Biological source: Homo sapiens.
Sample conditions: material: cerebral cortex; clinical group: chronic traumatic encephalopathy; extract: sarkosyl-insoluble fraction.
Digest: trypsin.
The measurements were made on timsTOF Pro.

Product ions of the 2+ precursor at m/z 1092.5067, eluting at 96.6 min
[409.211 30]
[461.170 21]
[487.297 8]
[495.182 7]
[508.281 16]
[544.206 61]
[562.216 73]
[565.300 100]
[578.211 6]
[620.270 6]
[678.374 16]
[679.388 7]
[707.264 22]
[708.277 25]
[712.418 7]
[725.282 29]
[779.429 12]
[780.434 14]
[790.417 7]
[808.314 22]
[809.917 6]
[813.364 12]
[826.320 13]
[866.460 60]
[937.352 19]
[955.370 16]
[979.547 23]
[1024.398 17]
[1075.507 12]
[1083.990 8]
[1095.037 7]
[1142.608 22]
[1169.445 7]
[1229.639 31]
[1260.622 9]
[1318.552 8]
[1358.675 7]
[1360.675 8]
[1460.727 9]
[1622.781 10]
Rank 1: FADDP(+15.99)YTESYISTIGVDFK
Match probability: 0.70
Runners-up: n/a
Precursor neutral mass: 2182.999 Da
Assigned peaks:
[409.211 30] (y3)
[461.170 21] (?)
[487.297 8] (?)
[495.182 7] (?)
[508.281 16] (y4)
[544.206 61] (b5-H2O)
[562.216 73] (b5)
[565.300 100] (y5)
[578.211 6] (?)
[620.270 6] (?)
[678.374 16] (y6)
[679.388 7] (?)
[707.264 22] (b6-H2O)
[708.277 25] (?)
[712.418 7] (?)
[725.282 29] (b6)
[779.429 12] (y7)
[780.434 14] (?)
[790.417 7] (?)
[808.314 22] (b7-H2O)
[809.917 6] (?)
[813.364 12] (?)
[826.320 13] (b7)
[866.460 60] (y8)
[937.352 19] (b8-H2O)
[955.370 16] (b8)
[979.547 23] (y9)
[1024.398 17] (b9-H2O)
[1075.507 12] (?)
[1083.990 8] (prec-NH3++)
[1095.037 7] (?)
[1142.608 22] (y10)
[1169.445 7] (?)
[1229.639 31] (y11)
[1260.622 9] (?)
[1318.552 8] (b11)
[1358.675 7] (y12)
[1360.675 8] (?)
[1460.727 9] (?)
[1622.781 10] (y14)